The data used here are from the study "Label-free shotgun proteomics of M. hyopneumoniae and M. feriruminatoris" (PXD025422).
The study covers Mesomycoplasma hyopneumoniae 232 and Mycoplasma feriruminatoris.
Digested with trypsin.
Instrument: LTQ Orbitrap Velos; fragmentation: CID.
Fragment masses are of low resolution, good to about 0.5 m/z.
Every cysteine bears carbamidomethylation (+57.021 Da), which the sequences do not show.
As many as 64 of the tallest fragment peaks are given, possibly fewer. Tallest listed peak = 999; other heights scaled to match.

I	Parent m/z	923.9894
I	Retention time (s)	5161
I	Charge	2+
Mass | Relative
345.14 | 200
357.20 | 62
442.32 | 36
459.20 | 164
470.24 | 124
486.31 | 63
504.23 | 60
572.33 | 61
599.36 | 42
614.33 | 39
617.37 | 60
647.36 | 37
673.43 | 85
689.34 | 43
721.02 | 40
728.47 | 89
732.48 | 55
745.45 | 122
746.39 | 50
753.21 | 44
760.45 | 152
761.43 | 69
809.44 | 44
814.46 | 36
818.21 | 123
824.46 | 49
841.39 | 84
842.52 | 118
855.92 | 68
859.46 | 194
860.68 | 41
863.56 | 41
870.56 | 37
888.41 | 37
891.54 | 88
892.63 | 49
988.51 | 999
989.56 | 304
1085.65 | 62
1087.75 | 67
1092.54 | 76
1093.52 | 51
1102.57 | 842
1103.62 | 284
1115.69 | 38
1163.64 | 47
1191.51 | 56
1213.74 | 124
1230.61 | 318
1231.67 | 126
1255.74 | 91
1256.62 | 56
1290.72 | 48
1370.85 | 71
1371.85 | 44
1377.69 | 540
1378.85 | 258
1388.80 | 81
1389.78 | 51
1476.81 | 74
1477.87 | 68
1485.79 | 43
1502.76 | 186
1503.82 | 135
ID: VISAVFQNPMSTLNPTK
How sure: 0.99
Close rivals: none in contention
Elemental formula: C82H135N21O25S
Theoretical neutral mass: 1845.9659 Da
Error: -0.9 ppm
Cleavages seen: 12 of 16
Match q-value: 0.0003
Protein's organism: Mesomycoplasma hyopneumoniae
Observed mass: 1845.964 Da
Residues the ladder does not order: V1-I2, S3-A4, P15-K17
Peak assignments: y3 = 345.14 | y4 = 459.20 | b5 = 470.24 | y5 = 572.33 | b6-H2O = 599.36 | b6 = 617.37 | y6 = 673.43 | y12++ = 689.34 | b7-NH3 = 728.47 | b7 = 745.45 | b7 13C = 746.39 | y7 = 760.45 | y7 13C = 761.43 | y15++ = 818.21 | b8-H2O = 841.39 | b8-NH3 = 842.52 | b8 = 859.46 | y8 = 891.54 | y8 13C = 892.63 | y9 = 988.51 | y9 13C = 989.56 | y10 = 1102.57 | y10 13C = 1103.62 | y11 = 1230.61 | y11 13C = 1231.67 | b13-H2O = 1370.85 | b13-H2O 13C = 1371.85 | y12 = 1377.69 | y12 13C = 1378.85 | b13 = 1388.80 | b13 13C = 1389.78 | y13 = 1476.81 | y13 13C = 1477.87 | b14-NH3 = 1485.79 | b14 = 1502.76 | b14 13C = 1503.82